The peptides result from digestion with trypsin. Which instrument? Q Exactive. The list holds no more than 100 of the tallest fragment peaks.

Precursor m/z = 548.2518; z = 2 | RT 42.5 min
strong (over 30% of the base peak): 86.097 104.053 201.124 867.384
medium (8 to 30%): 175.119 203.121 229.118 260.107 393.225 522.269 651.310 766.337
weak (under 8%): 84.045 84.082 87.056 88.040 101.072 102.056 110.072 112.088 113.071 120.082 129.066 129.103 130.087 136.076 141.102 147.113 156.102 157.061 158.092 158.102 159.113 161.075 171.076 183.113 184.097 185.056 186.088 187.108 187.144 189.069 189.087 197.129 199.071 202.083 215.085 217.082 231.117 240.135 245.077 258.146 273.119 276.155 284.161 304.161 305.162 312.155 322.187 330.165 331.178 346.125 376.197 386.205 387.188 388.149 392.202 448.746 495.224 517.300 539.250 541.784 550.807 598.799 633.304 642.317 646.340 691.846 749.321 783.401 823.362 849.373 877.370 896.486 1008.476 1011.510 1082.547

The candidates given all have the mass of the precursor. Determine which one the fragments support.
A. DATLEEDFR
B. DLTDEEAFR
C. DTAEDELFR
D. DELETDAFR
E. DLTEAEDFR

DLTDEEAFR, choice B. b and y ions that find a matching peak: 2 for A, 9 for B, 3 for C, 4 for D and 6 for E.

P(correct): 99%
Assignments:
175.119  y1+
322.187  y2+
393.225  y3+
522.269  y4+
651.310  y5+
766.337  y6+
867.384  y7+
229.118  b2+
330.165  b3+
158.092  y1-NH3+
305.162  y2-NH3+
376.197  y3-NH3+
633.304  y5-H2O+
849.373  y7-H2O+
312.155  b3-H2O+
88.040  a1+
201.124  a2+
539.250  precursor-H2O++
189.087  TD-CO internal
199.071  TD-H2O internal
217.082  TD internal
245.077  DE internal
346.125  TDE internal
84.045  immonium E-H2O
86.097  immonium L/I
102.056  immonium E
112.088  immonium R-NH3
120.082  immonium F
Probably mixed in: AGMVSNADLHELQEK [z=3] - b2+ 129.066, y1+ 147.113, b3+ 260.107, y2+ 276.155, y4+ 517.300, y5+ 646.340, y6+ 783.401, y7+ 896.486, y8+ 1011.510, y9+ 1082.547